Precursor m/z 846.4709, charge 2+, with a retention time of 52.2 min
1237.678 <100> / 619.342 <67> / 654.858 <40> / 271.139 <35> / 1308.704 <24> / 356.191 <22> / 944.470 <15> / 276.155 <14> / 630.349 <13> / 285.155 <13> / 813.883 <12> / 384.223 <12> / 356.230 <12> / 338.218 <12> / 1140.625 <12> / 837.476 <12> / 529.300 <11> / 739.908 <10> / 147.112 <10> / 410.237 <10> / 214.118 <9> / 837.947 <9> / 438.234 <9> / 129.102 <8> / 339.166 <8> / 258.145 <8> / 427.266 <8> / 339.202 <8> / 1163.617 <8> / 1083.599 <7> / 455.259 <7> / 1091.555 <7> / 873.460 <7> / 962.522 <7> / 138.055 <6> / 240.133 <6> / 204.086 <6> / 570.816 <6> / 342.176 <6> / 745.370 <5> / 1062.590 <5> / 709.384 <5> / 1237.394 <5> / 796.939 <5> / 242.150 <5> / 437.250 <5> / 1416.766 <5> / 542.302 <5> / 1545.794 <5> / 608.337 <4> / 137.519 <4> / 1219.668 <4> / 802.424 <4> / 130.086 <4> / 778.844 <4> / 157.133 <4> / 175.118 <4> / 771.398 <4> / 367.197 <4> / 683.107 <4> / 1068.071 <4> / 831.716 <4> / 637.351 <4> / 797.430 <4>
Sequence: VNGIAPGPIKDTPGVEK, very high, 99%
Mods: none; Error: +1.1 ppm; Share of listed intensity explained: 76%; Cleavages seen: 13 of 16; Species: Marchantia polymorpha; Residues whose order the peaks leave open: P8-I9, P13-V15
Assigned peaks: 129.10 y1-H2O, 130.09 y1-NH3, 147.11 y1, 214.12 b2, 242.15 internal GIA, 258.15 y2-H2O, 271.14 b3, 276.16 y2, 285.16 internal NGI, 339.20 internal GIAP, 356.19 internal NGIA, 356.23 a4, 367.20 b4-NH3, 384.22 b4, 427.27 a5, 437.25 b5-H2O, 438.23 b5-NH3, 455.26 b5, 529.30 y5, 542.30 y10(2+), 570.82 y11(2+), 608.34 internal PGPIKD, 619.34 y12(2+), 630.35 y6, 654.86 y13(2+), 739.91 y15(2+), 745.37 y7, 796.94 y16(2+), 837.95 parent-NH3(2+), 873.46 y8, 1062.59 b11, 1083.60 y10, 1140.63 y11, 1219.67 y12-H2O, 1237.68 y12, 1308.70 y13, 1416.77 b15

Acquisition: This one is from Marchantia polymorpha. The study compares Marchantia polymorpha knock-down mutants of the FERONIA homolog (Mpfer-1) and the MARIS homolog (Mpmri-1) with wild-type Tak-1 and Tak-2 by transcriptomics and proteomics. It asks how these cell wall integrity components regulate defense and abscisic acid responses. Sample details: run type: fraction series; material: thallus with rhizoids; pooled conditions: Tak-1, Tak-2, Mpfer-1, Mpmri-1; extract: strong cation exchange fractionation; fraction: SCX fraction 7. Proteolytic enzyme: trypsin. Instrument: Q Exactive Plus (fragmentation by HCD).